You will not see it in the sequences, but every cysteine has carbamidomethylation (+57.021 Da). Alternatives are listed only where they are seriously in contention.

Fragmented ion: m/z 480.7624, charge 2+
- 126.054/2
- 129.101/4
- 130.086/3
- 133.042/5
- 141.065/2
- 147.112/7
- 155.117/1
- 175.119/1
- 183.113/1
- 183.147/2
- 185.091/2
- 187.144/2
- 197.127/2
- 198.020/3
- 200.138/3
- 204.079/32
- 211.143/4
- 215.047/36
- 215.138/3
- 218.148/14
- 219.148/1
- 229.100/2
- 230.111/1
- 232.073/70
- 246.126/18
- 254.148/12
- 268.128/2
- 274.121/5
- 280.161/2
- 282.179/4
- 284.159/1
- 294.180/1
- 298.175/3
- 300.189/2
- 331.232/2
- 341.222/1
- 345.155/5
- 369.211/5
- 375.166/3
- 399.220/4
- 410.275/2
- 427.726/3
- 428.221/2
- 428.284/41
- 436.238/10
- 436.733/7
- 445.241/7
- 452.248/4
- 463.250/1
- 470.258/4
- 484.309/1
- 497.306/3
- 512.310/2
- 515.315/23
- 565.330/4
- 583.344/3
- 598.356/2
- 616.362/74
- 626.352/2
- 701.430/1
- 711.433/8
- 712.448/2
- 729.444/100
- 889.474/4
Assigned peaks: y1 +K at 147.11; y2 +A at 218.15; y3 +L at 331.23; y4 +P at 428.28; y5 +S at 515.32; y6 +T at 616.36; y7 +L at 729.44; y8 +C at 889.47; y8++ at 445.24; b2 +AC at 232.07; b3 +L at 345.16; y1-H2O at 129.10; y1-NH3 at 130.09; y2-H2O at 200.14; y4-H2O at 410.28; y5-H2O at 497.31; y6-H2O at 598.36; y7-H2O at 711.43; y8-H2O++ at 436.24; a2 at 204.08; int. PL-CO at 183.15; int. SP at 185.09; int. LT-CO at 187.14; int. LT-H2O at 197.13; int. PL at 211.14; int. LT at 215.14; int. CL-CO at 246.13; int. CL at 274.12; int. SPL-H2O at 280.16; int. PLA at 282.18; int. SPL at 298.18; int. SPLA at 369.21; int. CLT at 375.17; int. LTSP at 399.22; imm(C(cam)) at 133.04
Call: ACLTSPLAK (99%)
Formula: C41H73N11O13S
Monoisotopic mass: 959.5110 Da
Bond coverage: 8 of 8
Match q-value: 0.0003
Precursor neutral mass: 959.510 Da

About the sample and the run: Digest: trypsin. MS2 spectra: HCD, acquired on Orbitrap Exploris 480.